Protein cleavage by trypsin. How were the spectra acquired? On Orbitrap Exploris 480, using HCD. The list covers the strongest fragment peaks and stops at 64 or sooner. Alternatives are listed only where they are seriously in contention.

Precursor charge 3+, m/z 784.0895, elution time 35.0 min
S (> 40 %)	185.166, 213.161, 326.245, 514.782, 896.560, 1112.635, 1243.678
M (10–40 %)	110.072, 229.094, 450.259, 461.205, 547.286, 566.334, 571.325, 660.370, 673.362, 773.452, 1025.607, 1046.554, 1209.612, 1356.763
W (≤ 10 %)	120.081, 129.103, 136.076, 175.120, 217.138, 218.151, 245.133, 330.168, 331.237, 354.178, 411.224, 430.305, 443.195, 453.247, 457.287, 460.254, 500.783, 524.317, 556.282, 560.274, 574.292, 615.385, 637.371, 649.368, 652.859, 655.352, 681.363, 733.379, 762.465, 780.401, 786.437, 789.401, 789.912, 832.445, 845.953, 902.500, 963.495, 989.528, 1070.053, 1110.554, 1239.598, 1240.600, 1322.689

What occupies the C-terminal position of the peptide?
Arginine, symbol R.

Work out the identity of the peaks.
| m/z | ion |
|---|---|
| 175.120 | y1+ |
| 460.254 | y4+ |
| 547.286 | y5+ |
| 660.370 | y6+ |
| 773.452 | y7+ |
| 902.500 | y8+ |
| 989.528 | y9+ |
| 1046.554 | y10+ |
| 1209.612 | y11+ |
| 1322.689 | y12+ |
| 213.161 | b2+ |
| 649.368 | b6+ |
| 762.465 | b7+ |
| 450.259 | b8++ |
| 514.782 | b9++ |
| 571.325 | b10++ |
| 652.859 | b11++ |
| 681.363 | b12++ |
| 789.401 | b14++ |
| 845.953 | b15++ |
| 1110.554 | y20-NH3++ |
| 780.401 | b14-H2O++ |
| 185.166 | a2+ |
| 330.168 | int SEL |
| 110.072 | H immonium |
| 136.076 | Y immonium |

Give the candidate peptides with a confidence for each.
LVDHALLHELYGSELLSGVER, 99%
Likely also present: VILMSEIPANAVLAK (2+, m/z 784.96): y2+ 218.151, b3+ 326.245, y3+ 331.237, y4+ 430.305, b4+ 457.287, y6+ 615.385, b6+ 673.362, y9+ 896.560, y10+ 1025.607, y11+ 1112.635, y12+ 1243.678, y13+ 1356.763